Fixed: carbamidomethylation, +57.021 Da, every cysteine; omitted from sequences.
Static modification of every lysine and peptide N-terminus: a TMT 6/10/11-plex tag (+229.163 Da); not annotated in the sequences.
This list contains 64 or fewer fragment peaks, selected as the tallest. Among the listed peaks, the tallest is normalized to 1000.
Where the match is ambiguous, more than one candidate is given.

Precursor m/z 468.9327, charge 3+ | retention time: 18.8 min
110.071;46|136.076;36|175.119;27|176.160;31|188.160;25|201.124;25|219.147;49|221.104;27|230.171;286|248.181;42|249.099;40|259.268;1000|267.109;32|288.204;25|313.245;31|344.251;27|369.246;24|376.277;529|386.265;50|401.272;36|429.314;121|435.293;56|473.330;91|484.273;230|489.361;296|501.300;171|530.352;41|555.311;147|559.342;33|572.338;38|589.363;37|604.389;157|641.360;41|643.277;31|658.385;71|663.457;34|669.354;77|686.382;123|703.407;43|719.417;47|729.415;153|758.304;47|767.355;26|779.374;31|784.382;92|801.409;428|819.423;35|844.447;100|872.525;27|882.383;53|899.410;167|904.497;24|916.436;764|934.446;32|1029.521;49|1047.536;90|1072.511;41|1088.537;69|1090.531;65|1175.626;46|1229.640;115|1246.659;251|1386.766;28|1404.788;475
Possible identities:
1. RDANDDLK (99%)
Mods: only the fixed ones
Chemical formula: C53[13C]8H103N15[15N]2O20
Monoisotopic mass: 1403.7774 Da
Mass error: -0.8 ppm
Bonds covered: 6 of 7
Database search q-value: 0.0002
Protein: Ribosome-recycling factor (frr, P81101)
Position in protein: 133-140
Precursor neutral mass: 1403.776 Da
Stretches of unproven order: R1-D2
Annotation: 230.171 whole tag; 376.277 y1; 484.273 b2-NH3; 489.361 y2; 501.300 b2; 555.311 b3-NH3; 572.338 b3; 604.389 y3; 658.385 a4; 669.354 b4-NH3; 686.382 b4; 719.417 y4; 784.382 b5-NH3; 801.409 b5; 899.410 b6-NH3; 904.497 y6; 916.436 b6; 1029.521 b7; 1404.788 parent

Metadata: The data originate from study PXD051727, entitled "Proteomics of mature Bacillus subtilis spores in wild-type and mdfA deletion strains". The sample comes from Bacillus subtilis PY79. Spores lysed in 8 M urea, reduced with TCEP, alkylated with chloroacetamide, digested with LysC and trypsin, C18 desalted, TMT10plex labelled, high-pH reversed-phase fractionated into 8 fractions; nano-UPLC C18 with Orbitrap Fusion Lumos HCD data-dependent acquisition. Peptides were produced with trypsin as the protease.